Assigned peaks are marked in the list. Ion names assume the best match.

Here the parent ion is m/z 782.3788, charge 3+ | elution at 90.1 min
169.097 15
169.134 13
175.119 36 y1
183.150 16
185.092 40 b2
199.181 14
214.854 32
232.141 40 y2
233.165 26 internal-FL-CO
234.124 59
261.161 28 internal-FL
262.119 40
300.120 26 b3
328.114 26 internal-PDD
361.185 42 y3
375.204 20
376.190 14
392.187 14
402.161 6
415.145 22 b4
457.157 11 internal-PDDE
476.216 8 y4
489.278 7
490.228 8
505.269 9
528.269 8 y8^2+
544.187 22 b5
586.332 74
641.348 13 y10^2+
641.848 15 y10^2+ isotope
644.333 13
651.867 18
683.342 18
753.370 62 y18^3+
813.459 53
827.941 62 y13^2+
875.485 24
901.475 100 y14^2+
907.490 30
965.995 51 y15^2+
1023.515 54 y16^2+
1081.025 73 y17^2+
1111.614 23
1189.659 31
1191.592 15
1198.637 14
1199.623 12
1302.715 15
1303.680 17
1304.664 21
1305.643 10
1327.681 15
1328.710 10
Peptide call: SPDDEFMNKLIYFLRDEGR
P(correct): 0.99
Calculated mass: 2344.1158 Da; Matched intensity: 53%; Cleavages seen: 12 of 18; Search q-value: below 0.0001; Protein match: Paraneoplastic antigen-like protein 5 (Pnma5, Q5DTT8); Neutral mass: 2344.115 Da; Stretches of unproven order: M7-K9, Y12-R15

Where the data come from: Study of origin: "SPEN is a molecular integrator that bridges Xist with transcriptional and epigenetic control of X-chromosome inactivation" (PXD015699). The sample derives from Mus musculus. Sample details: material: nuclear extract; extract: GFP-trap immunoprecipitate. The peptides come from proteins digested with trypsin. Spectra were acquired by HCD fragmentation; the instrument was Q Exactive HF-X.